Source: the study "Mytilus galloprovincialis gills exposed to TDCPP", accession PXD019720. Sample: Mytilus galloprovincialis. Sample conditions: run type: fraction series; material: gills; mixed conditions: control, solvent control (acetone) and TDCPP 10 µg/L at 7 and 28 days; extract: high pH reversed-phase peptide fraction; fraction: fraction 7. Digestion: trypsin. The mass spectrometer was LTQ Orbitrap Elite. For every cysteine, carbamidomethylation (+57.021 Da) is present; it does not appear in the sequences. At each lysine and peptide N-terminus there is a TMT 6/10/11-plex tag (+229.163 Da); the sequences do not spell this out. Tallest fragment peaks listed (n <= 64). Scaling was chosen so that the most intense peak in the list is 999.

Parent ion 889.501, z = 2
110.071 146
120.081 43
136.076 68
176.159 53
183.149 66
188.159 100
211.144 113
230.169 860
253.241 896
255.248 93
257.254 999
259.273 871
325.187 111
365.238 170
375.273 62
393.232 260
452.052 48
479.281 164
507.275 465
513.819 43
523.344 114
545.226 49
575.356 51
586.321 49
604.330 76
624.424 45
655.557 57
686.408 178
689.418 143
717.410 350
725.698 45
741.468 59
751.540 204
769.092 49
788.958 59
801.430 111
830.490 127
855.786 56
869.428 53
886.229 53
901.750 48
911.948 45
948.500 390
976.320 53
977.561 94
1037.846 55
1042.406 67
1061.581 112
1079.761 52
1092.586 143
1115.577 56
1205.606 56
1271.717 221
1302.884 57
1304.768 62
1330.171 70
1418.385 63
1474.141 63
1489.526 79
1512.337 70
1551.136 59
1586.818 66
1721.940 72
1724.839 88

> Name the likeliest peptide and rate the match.
YNPLIFDYFK
Reliability: near certain, 99%

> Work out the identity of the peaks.
120.081 → immonium F
136.076 → immonium Y
230.169 → intact tag
325.187 → NPL internal
365.238 → a1
393.232 → b1
479.281 → a2
507.275 → b2
523.344 → y2
586.321 → b3-H2O
604.330 → b3
686.408 → y3
689.418 → a4
717.410 → b4
801.430 → y4
830.490 → b5
948.500 → y5
977.561 → b6
1061.581 → y6
1092.586 → b7
1271.717 → y8